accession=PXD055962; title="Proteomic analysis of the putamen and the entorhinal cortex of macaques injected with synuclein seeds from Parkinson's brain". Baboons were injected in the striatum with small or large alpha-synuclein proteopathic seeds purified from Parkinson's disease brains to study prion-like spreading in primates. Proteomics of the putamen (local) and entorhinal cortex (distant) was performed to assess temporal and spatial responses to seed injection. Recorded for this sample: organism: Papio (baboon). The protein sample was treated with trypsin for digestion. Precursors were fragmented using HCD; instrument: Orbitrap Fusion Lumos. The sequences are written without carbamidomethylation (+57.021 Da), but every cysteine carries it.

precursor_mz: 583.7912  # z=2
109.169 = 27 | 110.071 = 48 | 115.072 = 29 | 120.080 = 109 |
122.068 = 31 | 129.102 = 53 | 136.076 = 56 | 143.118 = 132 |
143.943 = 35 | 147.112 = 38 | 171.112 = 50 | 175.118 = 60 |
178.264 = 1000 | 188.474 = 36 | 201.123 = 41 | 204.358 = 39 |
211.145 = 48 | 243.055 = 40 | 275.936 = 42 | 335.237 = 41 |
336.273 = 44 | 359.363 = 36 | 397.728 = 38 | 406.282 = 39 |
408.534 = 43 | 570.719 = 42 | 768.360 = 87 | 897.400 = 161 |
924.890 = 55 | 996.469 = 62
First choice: GLVEDDFLMK, probability 0.90
Chemical formula: C52H83N11O17S
Calculated monoisotopic mass: 1165.5689 Da
Precursor mass error: -0.9 ppm
Share of listed intensity explained: 27%
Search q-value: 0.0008
From protein: SET binding factor 1 (SBF1, A0A2I3MBX1)
Position in protein: 514-523
Order taken from the database: G1-L2, D5-M9
Peak annotations: {"F immonium": 120.080, "y_1-H2O": 129.102, "a_2": 143.118, "y_1": 147.112, "b_2": 171.112, "y_6": 768.360, "y_7": 897.400, "y_8": 996.469}